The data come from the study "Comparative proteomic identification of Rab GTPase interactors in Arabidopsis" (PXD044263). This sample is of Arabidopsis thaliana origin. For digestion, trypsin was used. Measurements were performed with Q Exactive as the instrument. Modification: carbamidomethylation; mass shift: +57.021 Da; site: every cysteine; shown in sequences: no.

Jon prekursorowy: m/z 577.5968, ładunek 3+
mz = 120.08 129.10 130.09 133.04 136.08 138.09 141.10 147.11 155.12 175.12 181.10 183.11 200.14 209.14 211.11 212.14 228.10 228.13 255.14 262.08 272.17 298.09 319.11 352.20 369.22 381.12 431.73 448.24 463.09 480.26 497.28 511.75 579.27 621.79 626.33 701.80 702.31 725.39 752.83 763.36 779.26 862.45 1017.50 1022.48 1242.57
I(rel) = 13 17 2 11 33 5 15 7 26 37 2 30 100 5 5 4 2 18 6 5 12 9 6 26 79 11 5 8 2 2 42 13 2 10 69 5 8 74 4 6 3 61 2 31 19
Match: NLTCGYCHVEQPPR 0.99
Monoisotopic mass: 1729.7665 Da; Matched intensity: 80%; Bonds covered: 11 of 13; From protein: Protein S-acyltransferase 10 (PAT10, Q7XA86); Protein positions: 161-174; Order taken from the database: N1-L2, G5-Y6
Ions assigned:
133.04 → Imm-C(cam)
136.08 → Imm-Y
175.12 → y1+
200.14 → a2+
211.11 → b2-NH3+
228.13 → b2+
255.14 → y2-NH3+
262.08 → int. TC
272.17 → y2+
319.11 → int. TCG
352.20 → y3-NH3+
369.22 → y3+
381.12 → int. CGY
431.73 → y7++
480.26 → y4-NH3+
497.28 → y4+
511.75 → y8++
621.79 → y10++
626.33 → y5+
701.80 → y11++
725.39 → y6+
862.45 → y7+
1022.48 → y8+
1242.57 → y10+